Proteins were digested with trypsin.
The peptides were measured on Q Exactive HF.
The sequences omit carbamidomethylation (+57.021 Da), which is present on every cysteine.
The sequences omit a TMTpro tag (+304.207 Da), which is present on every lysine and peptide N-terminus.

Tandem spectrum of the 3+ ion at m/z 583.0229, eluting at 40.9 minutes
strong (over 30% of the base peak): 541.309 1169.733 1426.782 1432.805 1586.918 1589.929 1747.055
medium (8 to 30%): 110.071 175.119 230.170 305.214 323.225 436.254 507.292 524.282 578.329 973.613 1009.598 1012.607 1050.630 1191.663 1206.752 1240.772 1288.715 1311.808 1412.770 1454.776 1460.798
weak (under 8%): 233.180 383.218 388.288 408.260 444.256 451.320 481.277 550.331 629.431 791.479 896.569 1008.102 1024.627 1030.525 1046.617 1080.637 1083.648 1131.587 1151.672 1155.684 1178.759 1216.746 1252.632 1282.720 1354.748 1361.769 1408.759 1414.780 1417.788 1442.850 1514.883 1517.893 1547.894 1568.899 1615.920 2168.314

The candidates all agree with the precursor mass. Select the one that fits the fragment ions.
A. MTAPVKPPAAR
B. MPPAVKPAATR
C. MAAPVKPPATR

Answer C: MAAPVKPPATR. How many b and y ions match? 3 for A, 3 for B and 11 for C.

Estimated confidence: secure, 99%
Peak identities:
175.12 → y1
305.21 → cleaved tag
408.26 → a1
436.25 → b1
444.26 → y4
507.29 → b2
524.28 → y5-NH3
541.31 → y5
550.33 → a3
578.33 → b3
629.43 → PVK internal
973.61 → y6
1169.73 → y8
1178.76 → a6
1206.75 → b6
1240.77 → y9
1311.81 → y10
1747.06 → precursor